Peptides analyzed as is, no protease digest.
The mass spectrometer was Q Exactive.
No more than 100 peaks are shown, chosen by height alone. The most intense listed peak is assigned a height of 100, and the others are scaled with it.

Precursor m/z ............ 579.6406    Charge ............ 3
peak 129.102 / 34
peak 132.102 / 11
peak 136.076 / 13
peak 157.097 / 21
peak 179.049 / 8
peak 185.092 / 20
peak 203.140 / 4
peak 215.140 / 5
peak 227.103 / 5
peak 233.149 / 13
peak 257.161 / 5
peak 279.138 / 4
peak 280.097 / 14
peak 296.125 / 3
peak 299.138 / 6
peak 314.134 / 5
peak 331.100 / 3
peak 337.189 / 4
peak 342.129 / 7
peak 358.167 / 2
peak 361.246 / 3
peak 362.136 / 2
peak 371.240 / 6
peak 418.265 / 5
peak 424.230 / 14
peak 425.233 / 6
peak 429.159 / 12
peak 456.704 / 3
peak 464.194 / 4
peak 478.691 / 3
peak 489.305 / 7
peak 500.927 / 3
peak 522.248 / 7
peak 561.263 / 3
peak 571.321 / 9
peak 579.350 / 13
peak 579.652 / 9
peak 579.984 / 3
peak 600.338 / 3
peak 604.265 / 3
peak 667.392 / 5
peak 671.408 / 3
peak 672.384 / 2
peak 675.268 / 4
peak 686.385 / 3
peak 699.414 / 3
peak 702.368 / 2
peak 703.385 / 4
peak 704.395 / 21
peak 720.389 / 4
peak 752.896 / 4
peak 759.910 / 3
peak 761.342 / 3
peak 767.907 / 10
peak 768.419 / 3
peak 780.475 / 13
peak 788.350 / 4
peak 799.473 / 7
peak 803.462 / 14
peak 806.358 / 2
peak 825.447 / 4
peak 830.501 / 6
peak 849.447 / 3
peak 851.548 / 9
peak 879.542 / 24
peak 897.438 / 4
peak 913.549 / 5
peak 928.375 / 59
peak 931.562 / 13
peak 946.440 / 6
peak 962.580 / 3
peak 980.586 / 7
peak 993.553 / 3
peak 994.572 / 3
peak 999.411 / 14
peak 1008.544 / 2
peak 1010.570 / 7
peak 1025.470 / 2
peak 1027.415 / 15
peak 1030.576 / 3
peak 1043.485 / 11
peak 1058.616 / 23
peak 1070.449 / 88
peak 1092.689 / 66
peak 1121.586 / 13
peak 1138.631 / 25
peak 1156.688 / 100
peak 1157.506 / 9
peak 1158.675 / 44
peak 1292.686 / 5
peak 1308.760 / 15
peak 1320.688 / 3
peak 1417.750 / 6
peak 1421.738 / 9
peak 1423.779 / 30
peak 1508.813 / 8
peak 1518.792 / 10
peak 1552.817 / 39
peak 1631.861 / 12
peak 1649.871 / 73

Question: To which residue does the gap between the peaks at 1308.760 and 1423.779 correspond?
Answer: The residue mass of aspartate (D) is 115.027, which matches the gap of 115.019.

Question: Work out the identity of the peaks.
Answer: 132.102 -> y1 +L; 233.149 -> y2 +T; 361.246 -> y3 +K; 418.265 -> y4 +G; 489.305 -> y5 +A; 704.395 -> y7 +SQ; 803.462 -> y8 +V; 931.562 -> y9 +K; 1308.760 -> y12 +YTL; 1423.779 -> y13 +D; 1552.817 -> y14 +E; 1649.871 -> y15 +P; 825.447 -> y15^2; 185.092 -> b2 +SP; 314.134 -> b3 +E; 429.159 -> b4 +D; 806.358 -> b7 +YTL; 752.896 -> b14^2; 215.140 -> y2-18; 600.338 -> y6-17; 686.385 -> y7-18; 913.549 -> y9-18; 703.385 -> y13-18^2; 767.907 -> y14-18^2; 1631.861 -> y15-18; 296.125 -> b3-18; 675.268 -> b6-18; 788.350 -> b7-18; 157.097 -> a2; 257.161 -> int AGK; 342.129 -> int PED; 136.076 -> immonium Y

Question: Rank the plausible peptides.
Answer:
#1 SPEDYTLKVSQAGKTL (confidence 99%)

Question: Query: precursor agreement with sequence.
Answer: Using the theoretical m/z of 579.6404, one obtains an error of +0.4 ppm.

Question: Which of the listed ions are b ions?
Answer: b2, b3, b4, b7 and b14.